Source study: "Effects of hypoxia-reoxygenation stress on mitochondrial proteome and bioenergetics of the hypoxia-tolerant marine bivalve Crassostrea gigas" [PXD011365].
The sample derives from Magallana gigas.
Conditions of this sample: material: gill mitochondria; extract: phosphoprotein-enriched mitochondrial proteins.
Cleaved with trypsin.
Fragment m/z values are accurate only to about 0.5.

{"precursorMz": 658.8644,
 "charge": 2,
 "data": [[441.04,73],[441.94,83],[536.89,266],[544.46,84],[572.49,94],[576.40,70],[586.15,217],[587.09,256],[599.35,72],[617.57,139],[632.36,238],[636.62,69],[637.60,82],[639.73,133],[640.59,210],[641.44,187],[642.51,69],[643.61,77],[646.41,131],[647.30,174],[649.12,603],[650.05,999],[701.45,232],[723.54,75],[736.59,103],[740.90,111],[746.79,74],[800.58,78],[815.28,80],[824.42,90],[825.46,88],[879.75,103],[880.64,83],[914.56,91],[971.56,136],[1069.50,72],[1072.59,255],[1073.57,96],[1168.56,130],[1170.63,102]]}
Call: MLTGNVEAQLIK, 0.99
Formula: C57H101N15O18S | Monoisotopic mass: 1315.7170 Da | Error: -2.1 ppm | Share of listed intensity explained: 38% | Bond coverage: 7 of 11
Ion assignments:
572.49 → y5
701.45 → y6
800.58 → y7
914.56 → y8
971.56 → y9
1072.59 → y10
536.89 → y10++
1170.63 → b11
599.35 → b6-NH3
650.05 → precursor-H2O++
1073.57 → y10 13C